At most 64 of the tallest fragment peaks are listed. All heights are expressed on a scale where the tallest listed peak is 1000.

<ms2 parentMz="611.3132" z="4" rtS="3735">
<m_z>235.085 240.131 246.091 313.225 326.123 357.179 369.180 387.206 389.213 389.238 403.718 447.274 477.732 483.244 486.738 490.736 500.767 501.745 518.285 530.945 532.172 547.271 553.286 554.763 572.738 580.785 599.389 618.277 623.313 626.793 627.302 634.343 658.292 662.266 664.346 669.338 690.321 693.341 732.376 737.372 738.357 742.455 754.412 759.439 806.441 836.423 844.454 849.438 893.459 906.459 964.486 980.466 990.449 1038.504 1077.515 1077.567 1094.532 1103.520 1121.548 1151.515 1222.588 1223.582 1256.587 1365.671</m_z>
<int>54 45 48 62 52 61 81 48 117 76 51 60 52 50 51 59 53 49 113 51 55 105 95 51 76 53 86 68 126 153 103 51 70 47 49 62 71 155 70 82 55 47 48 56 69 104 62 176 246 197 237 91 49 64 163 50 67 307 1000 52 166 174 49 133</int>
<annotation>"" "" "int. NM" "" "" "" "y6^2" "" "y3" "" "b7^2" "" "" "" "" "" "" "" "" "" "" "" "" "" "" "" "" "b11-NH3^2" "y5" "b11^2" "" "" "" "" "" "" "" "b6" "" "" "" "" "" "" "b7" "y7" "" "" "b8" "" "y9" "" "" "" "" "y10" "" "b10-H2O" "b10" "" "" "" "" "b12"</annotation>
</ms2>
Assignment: RGHLDNISNNMLIGAVNAYNQK (99%)
Modified residues: none
Elemental formula: C103H168N34O33S
Monoisotopic mass: 2441.2234 Da
Intensity explained: 45%
Cleavages seen: 11 of 21
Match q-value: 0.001
Protein: Aconitate hydratase A (SAMN05444388_11334, A0A1M5U8C6)
Position in protein: 581-602
Cleavage: one end was not made by the enzyme
Residues whose order the peaks leave open: R1-N6, G14-A15, A18-Y19, N20-K22

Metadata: The specimen is from Flavobacterium johnsoniae. The proteins underwent trypsin digestion. Mass spectrometer used: timsTOF Pro.